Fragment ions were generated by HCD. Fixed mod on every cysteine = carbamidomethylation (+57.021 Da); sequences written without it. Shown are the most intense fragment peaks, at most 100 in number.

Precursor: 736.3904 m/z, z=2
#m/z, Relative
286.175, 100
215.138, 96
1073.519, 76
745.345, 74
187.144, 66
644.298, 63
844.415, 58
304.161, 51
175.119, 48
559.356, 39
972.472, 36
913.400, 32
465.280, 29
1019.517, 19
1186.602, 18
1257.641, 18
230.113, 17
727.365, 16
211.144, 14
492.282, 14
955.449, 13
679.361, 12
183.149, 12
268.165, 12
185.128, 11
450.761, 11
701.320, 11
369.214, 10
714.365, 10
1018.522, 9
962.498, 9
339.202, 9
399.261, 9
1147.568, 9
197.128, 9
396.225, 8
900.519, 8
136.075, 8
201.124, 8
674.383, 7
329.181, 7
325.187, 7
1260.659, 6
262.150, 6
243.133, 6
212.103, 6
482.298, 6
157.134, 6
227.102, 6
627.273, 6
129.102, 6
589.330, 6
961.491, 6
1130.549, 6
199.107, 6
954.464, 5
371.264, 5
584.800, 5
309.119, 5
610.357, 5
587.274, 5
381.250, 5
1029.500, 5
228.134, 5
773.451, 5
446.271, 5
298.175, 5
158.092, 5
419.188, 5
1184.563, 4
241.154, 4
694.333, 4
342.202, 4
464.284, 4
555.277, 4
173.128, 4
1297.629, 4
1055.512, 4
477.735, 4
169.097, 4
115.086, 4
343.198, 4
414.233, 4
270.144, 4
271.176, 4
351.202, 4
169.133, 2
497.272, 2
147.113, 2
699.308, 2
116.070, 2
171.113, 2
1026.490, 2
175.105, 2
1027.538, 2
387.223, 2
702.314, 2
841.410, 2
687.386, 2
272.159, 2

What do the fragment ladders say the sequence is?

Given a precursor m/z of 736.3904 and a charge of 2+, the neutral mass equals 1470.766 Da.

Beginning at water plus a proton (19.018), read the y ions from the C-terminus:
y1 175.119: +156.101 = R
y2 304.161: +129.042 = E
y3 419.188: +115.027 = D
y5 644.298: +225.110 = possibly P + Q
y6 745.345: +101.047 = T
y7 844.415: +99.070 = V
y8 972.472: +128.057 = Q
y9 1073.519: +101.047 = T
y10 1186.602: +113.083 = L/I
y11 1257.641: +71.039 = A
Going from the last y ion to the whole peptide (MH+): 214.13 = possibly L/I + T

b ions read from the N-terminal end; the starting point is a proton (1.007):
b2 215.138: +214.131 = possibly L/I + T
b3 286.175: +71.037 = A
b4 399.261: +113.086 = L/I

Result: {214.131}ALTQVT{225.110}DER, incomplete where a mass is shown. Read L as L or I.

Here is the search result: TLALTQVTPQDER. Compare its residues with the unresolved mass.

Gap 214.131 -> TL (214.132)
Gap 225.110 -> PQ (225.111)
The whole peptide comes to 1470.768 Da, against 1470.766 measured.

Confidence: 0.99
Labelled peaks:
| m/z | ion |
|---|---|
| 157.13 | internal LA-CO |
| 158.09 | y1-NH3 |
| 171.11 | internal TP-CO |
| 173.13 | internal VT-CO |
| 175.12 | y1 |
| 185.13 | internal LA |
| 187.14 | a2 |
| 197.13 | b2-H2O |
| 199.11 | internal TP |
| 201.12 | internal VT |
| 212.10 | internal TQ-H2O |
| 215.14 | b2 |
| 228.13 | internal QV |
| 230.11 | internal TQ |
| 268.17 | b3-H2O |
| 286.18 | b3 |
| 298.18 | internal VTP |
| 304.16 | y2 |
| 325.19 | internal LTQ-H2O |
| 329.18 | internal TQV |
| 343.20 | internal LTQ |
| 371.26 | a4 |
| 381.25 | b4-H2O |
| 399.26 | b4 |
| 414.23 | internal ALTQ |
| 419.19 | y3 |
| 477.74 | y8-H2O²⁺ |
| 482.30 | b5-H2O |
| 584.80 | y10-H2O²⁺ |
| 610.36 | b6-H2O |
| 627.27 | y5-NH3 |
| 644.30 | y5 |
| 745.35 | y6 |
| 844.42 | y7 |
| 954.46 | y8-H2O |
| 955.45 | y8-NH3 |
| 972.47 | y8 |
| 1055.51 | y9-H2O |
| 1073.52 | y9 |
| 1186.60 | y10 |
| 1257.64 | y11 |